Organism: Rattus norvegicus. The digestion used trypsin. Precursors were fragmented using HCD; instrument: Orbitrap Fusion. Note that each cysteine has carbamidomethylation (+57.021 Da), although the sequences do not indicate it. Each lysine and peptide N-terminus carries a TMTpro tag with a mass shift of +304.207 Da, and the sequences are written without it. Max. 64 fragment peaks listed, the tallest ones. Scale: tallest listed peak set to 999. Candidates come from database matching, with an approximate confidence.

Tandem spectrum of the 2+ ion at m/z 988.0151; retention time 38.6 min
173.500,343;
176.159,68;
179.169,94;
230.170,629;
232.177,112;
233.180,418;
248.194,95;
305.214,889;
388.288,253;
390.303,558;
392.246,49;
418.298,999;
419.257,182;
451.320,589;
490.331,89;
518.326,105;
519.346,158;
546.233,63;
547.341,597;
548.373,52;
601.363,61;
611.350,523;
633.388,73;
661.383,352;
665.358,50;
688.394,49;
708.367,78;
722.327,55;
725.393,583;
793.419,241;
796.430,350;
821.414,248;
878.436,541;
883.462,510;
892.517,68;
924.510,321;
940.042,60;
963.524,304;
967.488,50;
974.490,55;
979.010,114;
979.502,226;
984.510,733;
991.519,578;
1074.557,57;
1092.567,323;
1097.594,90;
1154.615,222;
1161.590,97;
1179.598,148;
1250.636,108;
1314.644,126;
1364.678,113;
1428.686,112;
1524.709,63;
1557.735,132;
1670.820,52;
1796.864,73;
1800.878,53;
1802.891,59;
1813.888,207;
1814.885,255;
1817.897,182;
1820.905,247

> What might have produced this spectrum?
LENCGITSANCK
Posterior probability: 99%

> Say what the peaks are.
451.320 y1 | 611.350 y2 | 725.393 y3 | 796.430 y4 | 883.462 y5 | 984.510 y6 | 1097.594 y7 | 1154.615 y8 | 1314.644 y9 | 1428.686 y10 | 1557.735 y11 | 418.298 b1 | 547.341 b2 | 661.383 b3 | 821.414 b4 | 878.436 b5 | 991.519 b6 | 1092.567 b7 | 1179.598 b8 | 1250.636 b9 | 1364.678 b10 | 1524.709 b11 | 708.367 y3-17 | 967.488 y6-17 | 974.490 b6-17 | 1074.557 b7-18 | 1161.590 b8-18 | 390.303 a1 | 519.346 a2 | 633.388 a3 | 793.419 a4 | 963.524 a6 | 979.010 precursor-18^2 | 979.502 precursor-17^2 | 305.214 whole tag

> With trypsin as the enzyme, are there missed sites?
Zero.

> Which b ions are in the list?
b1, b2, b3, b4, b5, b6, b7, b8, b9, b10 and b11.

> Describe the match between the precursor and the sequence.
Since the calculated m/z is 988.0153, the error works out to -0.2 ppm.

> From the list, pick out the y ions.
y1, y2, y3, y4, y5, y6, y7, y8, y9, y10 and y11.